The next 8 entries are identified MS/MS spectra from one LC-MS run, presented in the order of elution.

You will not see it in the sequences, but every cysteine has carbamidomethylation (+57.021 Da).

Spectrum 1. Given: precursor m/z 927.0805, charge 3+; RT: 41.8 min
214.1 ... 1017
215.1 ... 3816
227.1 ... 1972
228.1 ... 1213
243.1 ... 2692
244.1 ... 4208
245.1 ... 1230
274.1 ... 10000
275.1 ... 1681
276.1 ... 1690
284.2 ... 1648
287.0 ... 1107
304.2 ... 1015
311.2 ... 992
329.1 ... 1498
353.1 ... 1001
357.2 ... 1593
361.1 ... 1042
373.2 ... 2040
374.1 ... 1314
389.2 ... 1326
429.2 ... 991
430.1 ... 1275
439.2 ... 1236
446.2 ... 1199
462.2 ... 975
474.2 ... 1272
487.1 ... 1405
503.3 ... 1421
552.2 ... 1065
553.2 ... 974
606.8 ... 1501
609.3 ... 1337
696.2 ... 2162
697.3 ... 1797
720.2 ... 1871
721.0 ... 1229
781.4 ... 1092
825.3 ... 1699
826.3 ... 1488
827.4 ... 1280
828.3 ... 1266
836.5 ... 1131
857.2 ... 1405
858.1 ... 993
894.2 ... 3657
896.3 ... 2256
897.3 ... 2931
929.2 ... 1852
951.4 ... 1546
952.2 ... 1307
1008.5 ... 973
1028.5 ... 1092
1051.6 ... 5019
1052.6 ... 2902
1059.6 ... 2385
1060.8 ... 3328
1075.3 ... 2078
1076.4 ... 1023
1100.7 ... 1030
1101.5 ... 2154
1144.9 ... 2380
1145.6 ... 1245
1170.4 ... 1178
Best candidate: GLGTYSVSIDDQAMEHFAHGCGGDVR (firm, 99%)
Mods: only the fixed ones | Chemical formula: C116H175N35O41S2 | Precursor error: +2.5 ppm | Explained intensity: 35% | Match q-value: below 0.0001 | Source protein: Replication-associated recombination protein A (rarA, O34528) | Observed mass: 2778.220 Da | Stretches of unproven order: G1-T4, S6-V7, S8-I9, Q12-E15, F17-A18, G20-C21, V25-R26
Ion assignments: 274.1 is y2; 389.2 is y3; 446.2 is y4; 503.3 is y5; 720.2 is y7; 857.2 is y8; 1075.3 is y10; 606.8 is y11^2; 836.5 is y15^2; 894.2 is y16^2; 951.4 is y17^2; 1051.6 is y19^2; 1144.9 is y21^2; 329.1 is b4; 311.2 is b4-H2O; 474.2 is b5-H2O; 429.2 is y8^2 or y4-NH3; 858.1 is y8 isotope; 1076.4 is y10 isotope

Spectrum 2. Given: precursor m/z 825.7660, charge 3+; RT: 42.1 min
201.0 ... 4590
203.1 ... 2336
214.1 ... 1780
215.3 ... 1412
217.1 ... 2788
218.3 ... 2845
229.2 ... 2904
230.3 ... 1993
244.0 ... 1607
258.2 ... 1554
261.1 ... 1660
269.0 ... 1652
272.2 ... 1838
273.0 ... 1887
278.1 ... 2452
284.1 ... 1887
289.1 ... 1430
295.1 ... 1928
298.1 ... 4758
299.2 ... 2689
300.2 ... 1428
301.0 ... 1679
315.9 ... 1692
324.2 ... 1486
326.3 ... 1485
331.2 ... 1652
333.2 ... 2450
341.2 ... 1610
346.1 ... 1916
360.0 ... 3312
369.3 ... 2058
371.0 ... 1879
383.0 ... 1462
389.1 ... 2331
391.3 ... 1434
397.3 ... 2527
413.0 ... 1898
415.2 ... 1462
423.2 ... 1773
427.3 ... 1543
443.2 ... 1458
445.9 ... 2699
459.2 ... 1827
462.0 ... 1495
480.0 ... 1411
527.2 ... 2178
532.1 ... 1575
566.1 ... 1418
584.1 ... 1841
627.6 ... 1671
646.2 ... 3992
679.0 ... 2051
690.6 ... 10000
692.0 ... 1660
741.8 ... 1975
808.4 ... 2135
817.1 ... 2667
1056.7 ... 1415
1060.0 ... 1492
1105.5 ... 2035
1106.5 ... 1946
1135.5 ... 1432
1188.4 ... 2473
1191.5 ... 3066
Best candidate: VTGETITAIGKLDATDNETVIDAK (good, 90%)
Mods: none | Chemical formula: C105H179N27O41 | Precursor error: +0.4 ppm | Explained intensity: 14% | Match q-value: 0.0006 | Source protein: Dihydroorotase (pyrC, P25995) | Observed mass: 2474.276 Da | Stretches of unproven order: E4-A14, T15-I21, D22-K24
Ion assignments: 333.2 is y3; 1105.5 is y10; 1188.4 is y23^2; 201.0 is b2; 258.2 is b3; 527.2 is y5-H2O or b11-H2O^2; 646.2 is y6 or y12^2

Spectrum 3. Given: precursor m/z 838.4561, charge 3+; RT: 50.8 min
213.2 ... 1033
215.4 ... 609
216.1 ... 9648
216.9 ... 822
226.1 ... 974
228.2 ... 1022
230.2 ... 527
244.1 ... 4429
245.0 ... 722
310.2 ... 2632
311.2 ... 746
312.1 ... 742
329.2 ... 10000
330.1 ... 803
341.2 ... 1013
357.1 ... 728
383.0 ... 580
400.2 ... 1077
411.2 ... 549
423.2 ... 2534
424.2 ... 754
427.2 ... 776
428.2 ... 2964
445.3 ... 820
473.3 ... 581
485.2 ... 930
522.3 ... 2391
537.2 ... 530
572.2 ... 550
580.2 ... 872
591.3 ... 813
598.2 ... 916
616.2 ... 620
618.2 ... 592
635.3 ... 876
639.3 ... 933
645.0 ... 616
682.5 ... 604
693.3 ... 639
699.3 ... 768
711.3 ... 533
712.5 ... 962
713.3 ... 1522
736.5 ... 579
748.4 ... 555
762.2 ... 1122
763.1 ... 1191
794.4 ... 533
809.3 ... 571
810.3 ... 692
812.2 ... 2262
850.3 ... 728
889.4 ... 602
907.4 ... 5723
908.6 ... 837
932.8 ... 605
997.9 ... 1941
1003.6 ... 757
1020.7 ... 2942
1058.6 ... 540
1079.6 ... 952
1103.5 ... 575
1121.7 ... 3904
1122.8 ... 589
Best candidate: RAGISSFGIGGVNAHVVIEEYIPK (firm, 99%)
Mods: none | Chemical formula: C114H181N31O33 | Precursor error: +1.1 ppm | Explained intensity: 22% | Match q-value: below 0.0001 | Source protein: Polyketide synthase PksN (pksN, O31782) | Observed mass: 2512.346 Da | Stretches of unproven order: R1-A2, G3-I4, F7-G8, V12-H15, I18-E20, P23-K24
Ion assignments: 244.1 is y2; 357.1 is y3; 580.2 is y16^3; 1058.6 is y20^2; 228.2 is b2; 485.2 is b5; 572.2 is b6; 889.4 is b9; 445.3 is b9^2; 1003.6 is b11; 713.3 is b15^2; 762.2 is b16^2; 812.2 is b17^2; 997.9 is b20^2; 226.1 is y2-H2O; 635.3 is b14-H2O^2

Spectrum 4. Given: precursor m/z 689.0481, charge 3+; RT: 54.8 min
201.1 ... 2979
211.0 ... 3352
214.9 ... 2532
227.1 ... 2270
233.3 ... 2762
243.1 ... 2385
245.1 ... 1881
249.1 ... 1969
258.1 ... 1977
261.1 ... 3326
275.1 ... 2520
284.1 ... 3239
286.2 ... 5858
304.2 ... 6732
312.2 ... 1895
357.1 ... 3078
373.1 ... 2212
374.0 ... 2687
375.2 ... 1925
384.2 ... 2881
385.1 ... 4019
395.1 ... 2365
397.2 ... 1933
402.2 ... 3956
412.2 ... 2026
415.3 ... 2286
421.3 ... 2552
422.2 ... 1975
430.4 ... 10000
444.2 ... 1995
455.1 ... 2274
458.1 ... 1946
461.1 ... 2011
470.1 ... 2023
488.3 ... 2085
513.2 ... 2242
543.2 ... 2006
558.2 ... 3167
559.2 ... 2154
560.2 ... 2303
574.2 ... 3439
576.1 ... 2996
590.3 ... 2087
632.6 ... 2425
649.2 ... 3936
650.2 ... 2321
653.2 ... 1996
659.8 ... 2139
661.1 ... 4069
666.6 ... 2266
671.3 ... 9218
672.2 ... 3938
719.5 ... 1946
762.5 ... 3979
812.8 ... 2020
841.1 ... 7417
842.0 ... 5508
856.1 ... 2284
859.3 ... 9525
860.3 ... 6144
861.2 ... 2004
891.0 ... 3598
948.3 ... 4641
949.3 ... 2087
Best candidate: GLDVGSVRLPLVPLTEDER (firm, 99%)
Mods: none | Chemical formula: C90H153N25O30 | Precursor error: +0.5 ppm | Explained intensity: 32% | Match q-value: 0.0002 | Source protein: 4-hydroxy-tetrahydrodipicolinate synthase (dapA, Q04796) | Observed mass: 2064.122 Da | Stretches of unproven order: G1-L2, G5-V7, R8-V12, T15-D17, E18-R19
Ion assignments: 304.2 is y2; 649.2 is y5; 762.5 is y6; 859.3 is y7; 430.4 is y7^2; 719.5 is y12^2; 841.1 is y15^2; 948.3 is y17^2; 286.2 is b3; 385.1 is b4; 258.1 is a3; 860.3 is y7 isotope

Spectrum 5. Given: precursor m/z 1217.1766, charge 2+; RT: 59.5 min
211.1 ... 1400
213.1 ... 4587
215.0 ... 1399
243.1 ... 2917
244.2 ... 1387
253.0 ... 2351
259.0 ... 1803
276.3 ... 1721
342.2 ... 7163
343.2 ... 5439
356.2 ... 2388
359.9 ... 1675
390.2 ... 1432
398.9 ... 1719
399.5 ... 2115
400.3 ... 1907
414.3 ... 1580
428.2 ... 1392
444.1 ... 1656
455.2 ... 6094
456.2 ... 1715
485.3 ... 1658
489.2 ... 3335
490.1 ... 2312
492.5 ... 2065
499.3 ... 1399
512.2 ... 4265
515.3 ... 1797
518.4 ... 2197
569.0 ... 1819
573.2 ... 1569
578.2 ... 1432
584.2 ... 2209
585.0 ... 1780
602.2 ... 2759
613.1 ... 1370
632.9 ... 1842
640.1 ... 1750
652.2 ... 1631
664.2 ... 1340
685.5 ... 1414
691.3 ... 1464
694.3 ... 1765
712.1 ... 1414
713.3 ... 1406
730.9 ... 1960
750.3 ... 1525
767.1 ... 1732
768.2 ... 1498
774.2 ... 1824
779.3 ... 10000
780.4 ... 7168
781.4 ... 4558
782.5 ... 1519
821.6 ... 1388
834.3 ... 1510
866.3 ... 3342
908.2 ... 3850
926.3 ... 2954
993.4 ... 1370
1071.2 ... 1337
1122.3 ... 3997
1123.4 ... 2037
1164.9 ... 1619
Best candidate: VIELFQPSSVLVENVPGIIHDK (good, 90%)
Mods: none | Chemical formula: C112H181N27O33 | Precursor error: +2.9 ppm | Explained intensity: 25% | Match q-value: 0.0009 | Source protein: Type II methyltransferase M1.BsuMI (ydiO, O34939) | Observed mass: 2432.339 Da | Stretches of unproven order: V1-I2, Q6-V15, P16-I18, I19-K22
Ion assignments: 512.2 is y4; 779.3 is y7; 213.1 is b2; 342.2 is b3; 455.2 is b4; 602.2 is b5; 584.2 is b5-H2O; 456.2 is b4 isotope

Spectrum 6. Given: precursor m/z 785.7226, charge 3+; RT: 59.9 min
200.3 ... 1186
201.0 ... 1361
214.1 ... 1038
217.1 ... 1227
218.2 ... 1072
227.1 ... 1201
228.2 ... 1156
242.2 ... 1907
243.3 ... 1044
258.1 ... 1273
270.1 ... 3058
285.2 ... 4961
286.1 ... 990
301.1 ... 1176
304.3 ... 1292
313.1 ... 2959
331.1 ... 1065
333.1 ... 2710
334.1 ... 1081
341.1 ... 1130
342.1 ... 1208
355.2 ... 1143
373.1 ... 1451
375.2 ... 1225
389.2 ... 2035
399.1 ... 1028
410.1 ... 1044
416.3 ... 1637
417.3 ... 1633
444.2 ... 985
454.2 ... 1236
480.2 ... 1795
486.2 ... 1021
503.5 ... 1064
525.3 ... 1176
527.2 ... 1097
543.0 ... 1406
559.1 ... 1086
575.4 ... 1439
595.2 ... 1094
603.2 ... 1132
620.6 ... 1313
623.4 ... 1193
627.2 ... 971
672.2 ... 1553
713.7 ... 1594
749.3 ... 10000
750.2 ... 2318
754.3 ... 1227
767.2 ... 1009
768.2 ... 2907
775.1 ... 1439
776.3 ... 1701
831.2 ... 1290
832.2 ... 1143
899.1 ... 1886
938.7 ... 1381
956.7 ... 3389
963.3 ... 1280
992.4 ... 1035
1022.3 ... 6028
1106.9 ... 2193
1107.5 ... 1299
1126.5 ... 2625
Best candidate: AAGLMDGLSLHYYTIPGDFWK (firm, 99%)
Mods: none | Chemical formula: C111H159N25O30S | Precursor error: +2.3 ppm | Explained intensity: 44% | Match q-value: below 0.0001 | Source protein: Intracellular exo-alpha-L-arabinofuranosidase 2 (abf2, P94552) | Observed mass: 2354.146 Da | Stretches of unproven order: G3-L4, G7-L10, H11-Y12, T14-I15, P16-G17, W20-K21
Ion assignments: 333.1 is y2; 480.2 is y3; 595.2 is y4; 749.3 is y6; 375.2 is y6^2; 963.3 is y8; 1126.5 is y9; 713.7 is y11^2; 899.1 is y15^2; 956.7 is y16^2; 1022.3 is y17^2; 1106.9 is y19^2; 313.1 is b4; 444.2 is b5; 938.7 is b18^2; 285.2 is a4; 750.2 is y6 isotope

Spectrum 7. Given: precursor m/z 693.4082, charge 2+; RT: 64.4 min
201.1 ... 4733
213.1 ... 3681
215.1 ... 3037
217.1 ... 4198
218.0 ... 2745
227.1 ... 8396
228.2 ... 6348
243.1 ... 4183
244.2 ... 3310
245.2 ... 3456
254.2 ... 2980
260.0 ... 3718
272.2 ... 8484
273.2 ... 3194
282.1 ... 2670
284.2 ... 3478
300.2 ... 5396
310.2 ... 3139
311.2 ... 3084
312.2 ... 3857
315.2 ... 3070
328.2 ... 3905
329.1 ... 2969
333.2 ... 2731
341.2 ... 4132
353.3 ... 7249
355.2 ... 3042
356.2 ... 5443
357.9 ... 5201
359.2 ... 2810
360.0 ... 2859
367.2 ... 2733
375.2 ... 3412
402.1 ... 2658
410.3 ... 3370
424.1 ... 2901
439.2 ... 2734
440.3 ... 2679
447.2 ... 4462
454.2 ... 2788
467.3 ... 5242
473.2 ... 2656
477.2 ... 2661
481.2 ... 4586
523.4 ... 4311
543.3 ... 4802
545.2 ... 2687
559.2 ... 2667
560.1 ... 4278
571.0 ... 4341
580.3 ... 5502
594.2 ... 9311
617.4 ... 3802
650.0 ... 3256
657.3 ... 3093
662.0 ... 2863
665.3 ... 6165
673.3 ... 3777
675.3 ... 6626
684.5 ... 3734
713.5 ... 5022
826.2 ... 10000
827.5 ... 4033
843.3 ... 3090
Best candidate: SPDM(+15.99)LIAVLAVLK (firm, 99%)
Mods: oxidation on M4 | Chemical formula: C63H112N14O18S | Precursor error: +1.4 ppm | Explained intensity: 23% | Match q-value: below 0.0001 | Observed mass: 1384.802 Da | Stretches of unproven order: P2-D3, A7-V8, L9-A10, L12-K13
Ion assignments: 260.0 is y2; 359.2 is y3; 543.3 is y5; 713.5 is y7; 650.0 is y12^2; 300.2 is b3; 447.2 is b4; 560.1 is b5; 673.3 is b6; 843.3 is b8; 341.2 is y3-H2O; 282.1 is b3-H2O; 272.2 is a3; 684.5 is precursor-H2O^2

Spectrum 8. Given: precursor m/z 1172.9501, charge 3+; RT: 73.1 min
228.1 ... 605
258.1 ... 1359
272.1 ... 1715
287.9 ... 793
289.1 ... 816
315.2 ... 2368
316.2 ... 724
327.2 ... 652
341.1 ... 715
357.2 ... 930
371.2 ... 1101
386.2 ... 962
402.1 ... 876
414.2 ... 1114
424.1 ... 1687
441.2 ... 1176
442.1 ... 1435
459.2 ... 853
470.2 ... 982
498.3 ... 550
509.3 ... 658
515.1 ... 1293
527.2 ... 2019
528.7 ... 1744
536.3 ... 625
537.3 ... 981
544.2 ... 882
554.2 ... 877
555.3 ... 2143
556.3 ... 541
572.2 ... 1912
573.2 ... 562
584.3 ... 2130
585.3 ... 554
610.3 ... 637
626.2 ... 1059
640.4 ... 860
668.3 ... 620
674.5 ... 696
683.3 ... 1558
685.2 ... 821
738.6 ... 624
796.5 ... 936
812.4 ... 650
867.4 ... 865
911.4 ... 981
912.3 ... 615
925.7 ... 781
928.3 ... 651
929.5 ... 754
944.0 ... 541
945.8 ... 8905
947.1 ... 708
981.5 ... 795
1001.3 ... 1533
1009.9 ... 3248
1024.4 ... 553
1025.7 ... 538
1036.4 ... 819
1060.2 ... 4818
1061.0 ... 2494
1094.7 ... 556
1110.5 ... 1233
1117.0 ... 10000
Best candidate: GLSSNILNELMILTQPGFLQQYSGGALRPNER (good, 90%)
Mods: none | Chemical formula: C154H250N44O48S | Precursor error: +2.6 ppm | Explained intensity: 53% | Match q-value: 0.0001 | Source protein: Protein-arginine kinase (mcsB, P37570) | Observed mass: 3515.828 Da | Stretches of unproven order: G1-S3, S4-N5, N8-E9, L10-I12, P16-Q20, S23-R28, P29-R32
Ion assignments: 515.1 is y4; 528.7 is y10^2; 610.3 is y11^2; 674.5 is y12^2; 945.8 is y17^2; 1009.9 is y18^2; 1060.2 is y19^2; 1117.0 is y20^2; 258.1 is b3; 459.2 is b5; 572.2 is b6; 685.2 is b7; 928.3 is b9; 441.2 is b5-H2O; 442.1 is b5-NH3; 554.2 is b6-H2O; 555.3 is b6-NH3; 668.3 is b7-NH3; 911.4 is b9-NH3; 1024.4 is b10-NH3; 544.2 is a6; 556.3 is b6-NH3 isotope; 573.2 is b6 isotope

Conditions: Sample: Bacillus subtilis subsp. subtilis NCIB 3610 = ATCC 6051 = DSM 10. Sample details: strain: NCIB 3610; material: pellicle biofilm cells; time: 28 h. The sample was digested using trypsin. Acquired with HCD fragmentation. Fragment tolerance: 0.5 m/z.